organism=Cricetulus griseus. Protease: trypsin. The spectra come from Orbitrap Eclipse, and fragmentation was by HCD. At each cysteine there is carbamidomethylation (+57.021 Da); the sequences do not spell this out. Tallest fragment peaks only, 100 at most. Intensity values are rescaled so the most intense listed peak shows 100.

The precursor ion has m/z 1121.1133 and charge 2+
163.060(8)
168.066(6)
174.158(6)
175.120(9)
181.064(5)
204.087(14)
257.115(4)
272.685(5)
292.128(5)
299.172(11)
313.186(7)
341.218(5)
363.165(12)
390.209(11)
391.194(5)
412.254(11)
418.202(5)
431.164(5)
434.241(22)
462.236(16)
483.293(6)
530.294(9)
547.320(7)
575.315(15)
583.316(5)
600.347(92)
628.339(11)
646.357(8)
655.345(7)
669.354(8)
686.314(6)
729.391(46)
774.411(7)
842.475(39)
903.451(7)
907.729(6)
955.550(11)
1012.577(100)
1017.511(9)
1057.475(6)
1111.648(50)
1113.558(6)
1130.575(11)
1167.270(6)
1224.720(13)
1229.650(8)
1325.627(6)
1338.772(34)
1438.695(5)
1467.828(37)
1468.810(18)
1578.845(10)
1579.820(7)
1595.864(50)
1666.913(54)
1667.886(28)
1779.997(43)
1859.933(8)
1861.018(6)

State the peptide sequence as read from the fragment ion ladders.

The precursor is at m/z 1121.1133, its charge is 2+, and its neutral mass is 2240.212 Da.

From the C-terminus, the y series, with water plus one proton (19.018) as its origin:
y1 175.120: +156.102 = R
y3 390.209: +215.089 = a mass that would fit N + T, or Q + S
y5 600.347: +210.138 = a mass that would fit L/I + P
y6 729.391: +129.044 = E
y7 842.475: +113.084 = L/I
y8 955.550: +113.075 = L/I
y9 1012.577: +57.027 = G
y10 1111.648: +99.071 = V
y11 1224.720: +113.072 = L/I
y12 1338.772: +114.052 = N
y13 1467.828: +129.056 = E
y15 1666.913: +199.085 = a mass that would fit A + Q
y16 1779.997: +113.084 = L/I
Delta mass, final y ion to intact peptide (MH+): 461.22 = a gap, left open

Start at 1.007 (a proton) and follow the b series from the N-terminus:
b(n) 363.165: +362.158 = a gap, left open
b(n) 462.236: +99.071 = V
b(n) 575.315: +113.079 = L/I
b(n) 646.357: +71.042 = A
b(n) 774.411: +128.054 = Q
b(n) 903.451: +129.040 = E
b(n) 1017.511: +114.060 = N
b(n) 1229.650: +212.139 = a mass that would fit L/I + V

Reading, N- to C-terminus: <gap 362.158>VLAQENLVGLLE<gap 210.138><gap 215.089>R (unresolved stretches are given as masses). L stands for leucine or isoleucine, which have the same mass.

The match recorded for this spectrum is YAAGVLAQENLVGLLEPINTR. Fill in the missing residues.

362.158: YAAG, 362.159 by calculation
210.138: PI, 210.137 by calculation
215.089: NT, 215.091 by calculation
Peptide mass: 2240.216 Da (calculated).

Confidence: very strong, 99%
Labelled peaks:
  175.120 y1
  299.172 AAGV internal
  313.186 LAQ internal
  341.218 AGVL internal
  363.165 b4
  390.209 y3
  412.254 VLAQ internal
  434.241 a5
  462.236 b5
  547.320 y10-H2O²⁺
  575.315 b6
  583.316 y5-NH3
  600.347 y5
  628.339 b7-H2O
  646.357 b7
  729.391 y6
  774.411 b8
  842.475 y7
  903.451 b9
  955.550 y8
  1012.577 y9
  1017.511 b10
  1111.648 y10
  1113.558 b11-NH3
  1130.575 b11
  1224.720 y11
  1229.650 b12
  1338.772 y12
  1467.828 y13
  1578.845 y14-NH3
  1595.864 y14
  1666.913 y15
  1779.997 y16
  1861.018 y17-H2O